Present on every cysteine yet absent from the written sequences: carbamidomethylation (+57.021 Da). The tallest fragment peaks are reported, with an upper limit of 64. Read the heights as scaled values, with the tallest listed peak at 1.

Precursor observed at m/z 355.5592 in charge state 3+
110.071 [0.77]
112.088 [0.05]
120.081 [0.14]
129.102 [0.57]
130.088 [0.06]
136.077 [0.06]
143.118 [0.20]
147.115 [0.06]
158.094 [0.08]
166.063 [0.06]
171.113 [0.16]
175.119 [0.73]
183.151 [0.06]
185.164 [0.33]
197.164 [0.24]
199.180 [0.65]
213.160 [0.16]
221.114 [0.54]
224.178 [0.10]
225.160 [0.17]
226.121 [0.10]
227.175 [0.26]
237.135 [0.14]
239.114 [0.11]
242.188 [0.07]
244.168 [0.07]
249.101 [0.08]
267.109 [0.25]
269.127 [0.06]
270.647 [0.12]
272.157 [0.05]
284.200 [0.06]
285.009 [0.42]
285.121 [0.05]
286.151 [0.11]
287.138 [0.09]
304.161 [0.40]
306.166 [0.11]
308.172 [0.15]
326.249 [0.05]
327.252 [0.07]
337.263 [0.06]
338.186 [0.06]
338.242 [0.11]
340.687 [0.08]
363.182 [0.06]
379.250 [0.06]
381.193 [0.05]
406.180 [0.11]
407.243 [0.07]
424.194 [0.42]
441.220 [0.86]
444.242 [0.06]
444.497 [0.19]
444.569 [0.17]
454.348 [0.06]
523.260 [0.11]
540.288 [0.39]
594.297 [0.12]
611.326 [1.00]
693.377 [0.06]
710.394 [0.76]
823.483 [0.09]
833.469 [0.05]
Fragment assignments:
- y1 +R, 175.119
- y2 +E, 304.161
- y3 +H, 441.220
- y3²⁺, 221.114
- y4 +V, 540.288
- y4²⁺, 270.647
- y5 +A, 611.326
- y5²⁺, 306.166
- b2 +LL, 227.175
- y1-NH3, 158.094
- y2-H2O, 286.151
- y2-NH3, 287.138
- y3-NH3, 424.194
- y4-NH3, 523.260
- y5-NH3, 594.297
- a2, 199.180
- internal AV-CO, 143.118
- internal AV, 171.113
- internal VH, 237.135
- internal HE-CO, 239.114
- internal HE, 267.109
- internal AVH, 308.172
- imm(H), 110.071
- imm(R-NH3), 112.088
Sequence: LLARAVHER [90%]
PTMs: none | Mass error: +28.8 ppm | Share of listed intensity explained: 60% | Backbone bonds with an ion: 6 of 8 | Source protein: Acyl-coenzyme A thioesterase 1 (Acot1, O88267) | Measured neutral mass: 1063.656 Da | Residues whose order the peaks leave open: A3-R4

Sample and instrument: The study covers Rattus norvegicus and Clonorchis sinensis. Sample details: time: adult stage. The enzyme used for digestion was trypsin. Instrument of acquisition: LTQ Orbitrap Elite.